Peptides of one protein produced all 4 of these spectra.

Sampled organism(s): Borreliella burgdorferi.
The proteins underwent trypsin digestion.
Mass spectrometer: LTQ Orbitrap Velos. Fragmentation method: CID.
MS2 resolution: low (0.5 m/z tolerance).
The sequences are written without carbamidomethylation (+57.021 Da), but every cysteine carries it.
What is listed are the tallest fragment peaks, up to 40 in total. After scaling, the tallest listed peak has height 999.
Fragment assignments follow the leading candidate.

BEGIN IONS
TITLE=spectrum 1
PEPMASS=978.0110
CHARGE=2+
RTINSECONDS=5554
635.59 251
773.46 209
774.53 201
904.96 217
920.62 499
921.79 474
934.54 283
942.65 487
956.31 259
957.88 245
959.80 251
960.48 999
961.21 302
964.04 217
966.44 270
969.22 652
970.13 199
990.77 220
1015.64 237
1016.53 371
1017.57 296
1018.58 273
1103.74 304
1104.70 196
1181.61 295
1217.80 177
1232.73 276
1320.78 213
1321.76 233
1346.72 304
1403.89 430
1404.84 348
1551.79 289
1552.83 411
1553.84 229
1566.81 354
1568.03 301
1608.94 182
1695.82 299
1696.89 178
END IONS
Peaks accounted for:
969.22  parent-H2O^2
1403.89  y12
1566.81  y13
1404.84  y12 M+1
1103.74  y9
1346.72  y11
1695.82  y14
1232.73  y10
635.59  y5
990.77  y8
904.96  b15^2
1320.78  b11
1104.70  y9 M+1
1696.89  y14 M+1
Matches:
#1 MKEYGNEIELIEFIVK (99%)

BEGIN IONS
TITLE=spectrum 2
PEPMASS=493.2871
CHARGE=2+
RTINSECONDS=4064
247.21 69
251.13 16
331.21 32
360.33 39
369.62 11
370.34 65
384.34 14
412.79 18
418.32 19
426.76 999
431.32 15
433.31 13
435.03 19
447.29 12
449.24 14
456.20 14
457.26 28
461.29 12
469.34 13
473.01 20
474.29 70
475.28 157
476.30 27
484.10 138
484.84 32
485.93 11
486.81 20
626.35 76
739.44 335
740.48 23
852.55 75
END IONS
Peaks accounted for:
426.76  b7^2
739.44  b6
484.10  parent-H2O^2
626.35  b5
852.55  b7
247.21  y2
370.34  b6^2
360.33  y3
740.48  b6 M+1
Matches:
#1 RVQLEILD (95%)

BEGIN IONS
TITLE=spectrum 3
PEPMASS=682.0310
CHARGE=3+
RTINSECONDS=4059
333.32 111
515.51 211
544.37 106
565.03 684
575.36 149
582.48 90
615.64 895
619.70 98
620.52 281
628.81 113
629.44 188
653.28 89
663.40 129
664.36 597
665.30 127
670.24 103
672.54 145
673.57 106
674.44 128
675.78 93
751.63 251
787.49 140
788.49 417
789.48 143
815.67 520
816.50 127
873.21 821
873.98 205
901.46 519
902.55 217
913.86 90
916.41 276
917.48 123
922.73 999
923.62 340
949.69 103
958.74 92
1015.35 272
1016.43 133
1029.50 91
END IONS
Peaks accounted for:
922.73  y16^2
615.64  y16^3
873.21  y15^2
565.03  y10^2
815.67  y14^2
901.46  y8
788.49  y7
916.41  b8
1015.35  b9
751.63  y13^2
902.55  y8 M+1
515.51  y9^2
575.36  y5
672.54  b6
789.48  y7 M+1
787.49  b7
1016.43  b9 M+1
674.44  y6
917.48  b8 M+1
628.81  b11^2
333.32  y3
949.69  b17^2
1029.50  y9
582.48  y15^3
653.28  y17^3
Matches:
#1 SLVDKEDEVKLNVIEGEK (99%)

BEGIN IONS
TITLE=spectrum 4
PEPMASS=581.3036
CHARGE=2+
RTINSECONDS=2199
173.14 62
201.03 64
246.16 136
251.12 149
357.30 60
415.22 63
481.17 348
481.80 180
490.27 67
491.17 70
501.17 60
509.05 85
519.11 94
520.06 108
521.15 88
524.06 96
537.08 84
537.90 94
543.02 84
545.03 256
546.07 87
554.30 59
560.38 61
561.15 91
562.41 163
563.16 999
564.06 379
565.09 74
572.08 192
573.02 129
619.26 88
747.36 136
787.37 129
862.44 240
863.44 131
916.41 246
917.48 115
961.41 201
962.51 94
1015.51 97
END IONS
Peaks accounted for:
481.17  y8^2
916.41  b8
862.44  y7
961.41  y8
747.36  y6
246.16  y2
863.44  y7 M+1
787.37  b7
917.48  b8 M+1
1015.51  b9
537.90  y9^2
962.51  y8 M+1
619.26  y5
490.27  y4
201.03  b2
415.22  b4
173.14  a2
357.30  y3-H2O
Matches:
#1 SLVDKEDEVK (99%)

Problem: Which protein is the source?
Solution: RNA-binding protein KhpA (khpA, O51639).

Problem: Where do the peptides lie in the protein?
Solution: MKEYGNEIELIEFIVK (1-16), SLVDKEDEVK (17-26), SLVDKEDEVKLNVIEGEK (17-34), RVQLEILD (75-82).

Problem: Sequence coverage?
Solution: Out of 82 residues, 42; that is 51%.